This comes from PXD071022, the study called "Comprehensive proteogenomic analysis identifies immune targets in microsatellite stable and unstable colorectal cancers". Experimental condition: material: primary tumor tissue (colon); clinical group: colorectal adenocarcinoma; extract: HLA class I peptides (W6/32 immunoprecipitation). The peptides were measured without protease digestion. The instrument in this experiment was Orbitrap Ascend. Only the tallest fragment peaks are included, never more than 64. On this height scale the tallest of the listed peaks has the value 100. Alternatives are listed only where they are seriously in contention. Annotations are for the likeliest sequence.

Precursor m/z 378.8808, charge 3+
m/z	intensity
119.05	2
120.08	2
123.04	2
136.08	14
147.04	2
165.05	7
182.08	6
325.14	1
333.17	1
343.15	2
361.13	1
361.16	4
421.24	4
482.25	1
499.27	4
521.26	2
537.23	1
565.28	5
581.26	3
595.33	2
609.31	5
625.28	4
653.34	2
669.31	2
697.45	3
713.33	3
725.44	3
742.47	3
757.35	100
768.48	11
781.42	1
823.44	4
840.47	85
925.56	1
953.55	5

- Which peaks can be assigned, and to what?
  y1 = 182.08; b4 = 499.27; b6 = 725.44; b7 = 840.47; b8 = 953.55; b4-NH3 = 482.25; b5-NH3 = 595.33; b7-NH3 = 823.44; a6 = 697.45; a8 = 925.56; imm Y = 136.08

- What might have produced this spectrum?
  {"RADRLLDLY": "high, 99%"}

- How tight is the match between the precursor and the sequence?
  Theoretical m/z = 378.8804, thus error = +1.1 ppm.